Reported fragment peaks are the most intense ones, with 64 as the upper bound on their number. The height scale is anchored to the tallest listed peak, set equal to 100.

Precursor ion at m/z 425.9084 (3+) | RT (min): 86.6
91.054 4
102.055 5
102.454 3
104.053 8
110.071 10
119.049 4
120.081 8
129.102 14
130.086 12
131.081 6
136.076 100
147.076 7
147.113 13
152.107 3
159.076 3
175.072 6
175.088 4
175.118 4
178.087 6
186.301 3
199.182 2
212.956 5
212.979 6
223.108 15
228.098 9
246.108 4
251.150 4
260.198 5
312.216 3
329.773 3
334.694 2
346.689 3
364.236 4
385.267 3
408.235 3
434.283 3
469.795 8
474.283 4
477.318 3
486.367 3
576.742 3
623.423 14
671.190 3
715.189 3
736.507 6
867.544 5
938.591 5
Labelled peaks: 147.11: y1, 260.20: y2, 486.37: y4, 623.42: y5, 312.22: y5²⁺, 736.51: y6, 867.54: y7, 434.28: y7²⁺, 938.59: y8, 469.80: y8²⁺, 129.10: y1-H2O, 130.09: y1-NH3, 223.11: a2, 131.08: int(SA-CO), 147.08: int(SS-CO), 159.08: int(SA), 175.07: int(SS), 228.10: int(SSA-H2O), 246.11: int(SSA), 251.15: int(IH), 364.24: int(IHL), 477.32: int(IHLL), 104.05: imm M, 110.07: imm H, 136.08: imm Y
Candidate: YSSAMIHLLLK - 99%
Calculated mass: 1274.7057 Da | Bonds covered: 7 of 10 | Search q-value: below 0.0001 | Stretches of unproven order: Y1-S3

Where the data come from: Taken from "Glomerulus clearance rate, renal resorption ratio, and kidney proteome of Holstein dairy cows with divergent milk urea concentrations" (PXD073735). The sample was prepared from Bos taurus. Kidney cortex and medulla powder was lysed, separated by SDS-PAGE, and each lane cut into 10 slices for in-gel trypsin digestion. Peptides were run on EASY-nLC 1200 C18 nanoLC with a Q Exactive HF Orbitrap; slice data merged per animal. Sample details: strain: German Holstein; material: kidney cortex and medulla; medium: total mixed ration, 15% crude protein. Digest: trypsin. Instrument = Q Exactive HF.